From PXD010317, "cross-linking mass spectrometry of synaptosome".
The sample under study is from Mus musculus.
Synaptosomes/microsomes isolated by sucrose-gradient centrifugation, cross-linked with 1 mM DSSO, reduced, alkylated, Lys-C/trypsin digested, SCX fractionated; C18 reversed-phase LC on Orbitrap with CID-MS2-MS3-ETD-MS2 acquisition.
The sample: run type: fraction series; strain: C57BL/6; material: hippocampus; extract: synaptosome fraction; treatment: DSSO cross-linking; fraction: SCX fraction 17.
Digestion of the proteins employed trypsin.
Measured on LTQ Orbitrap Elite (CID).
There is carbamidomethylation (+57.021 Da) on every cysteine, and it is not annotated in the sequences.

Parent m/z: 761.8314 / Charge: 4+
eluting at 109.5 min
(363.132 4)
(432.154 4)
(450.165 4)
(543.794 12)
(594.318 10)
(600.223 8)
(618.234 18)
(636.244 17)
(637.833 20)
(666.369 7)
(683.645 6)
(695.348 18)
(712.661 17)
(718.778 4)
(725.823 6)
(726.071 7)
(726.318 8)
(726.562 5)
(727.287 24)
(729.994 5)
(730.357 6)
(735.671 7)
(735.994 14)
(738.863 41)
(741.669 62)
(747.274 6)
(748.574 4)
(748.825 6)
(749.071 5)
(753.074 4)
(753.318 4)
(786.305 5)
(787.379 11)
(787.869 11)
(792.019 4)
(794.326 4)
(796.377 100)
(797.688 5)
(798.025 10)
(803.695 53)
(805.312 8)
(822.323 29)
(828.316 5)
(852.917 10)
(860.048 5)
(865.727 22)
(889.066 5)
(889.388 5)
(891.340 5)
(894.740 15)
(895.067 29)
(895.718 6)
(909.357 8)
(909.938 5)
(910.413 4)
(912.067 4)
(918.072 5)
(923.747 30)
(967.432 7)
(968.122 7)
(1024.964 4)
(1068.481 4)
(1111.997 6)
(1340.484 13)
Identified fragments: 363.132 -> b4+, 432.154 -> b5-H2O+, 450.165 -> b5+, 543.794 -> y9++, 594.318 -> y10++, 618.234 -> b6-H2O+, 636.244 -> b6+, 637.833 -> y11++, 666.369 -> y6+, 683.645 -> y18+++, 695.348 -> y12++, 712.661 -> y19+++, 725.823 -> y25++++, 726.071 -> y25++++ M+1, 726.318 -> y25++++ M+2, 738.863 -> y13++, 741.669 -> y20+++, 787.379 -> y14-H2O++, 787.869 -> y14-NH3++, 794.326 -> a7+, 796.377 -> y14++, 803.695 -> y21+++, 822.323 -> b7+, 852.917 -> y15++, 865.727 -> y22+++, 891.340 -> b8-H2O+, 894.740 -> y23+++, 895.067 -> y23+++ M+1, 909.357 -> b8+, 909.938 -> y16++, 923.747 -> y24+++, 1024.964 -> y18++, 1068.481 -> y19++, 1111.997 -> y20++, 1340.484 -> b12+
ID: SGMSSWWSSDDNLDSDSTYRTPSVAHR, probability 99%
Modified residues: none
Calculated monoisotopic mass: 3043.3002 Da
Error: -1.2 ppm
Bonds covered: 17 of 26
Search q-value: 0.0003
Protein match: Disks large-associated protein 2 (Dlgap2, Q8BJ42)
Residues: 294-320
Taxon: Mus musculus
Neutral mass: 3043.296 Da
Order taken from the database: S1-G2, Y19-T21, P22-R27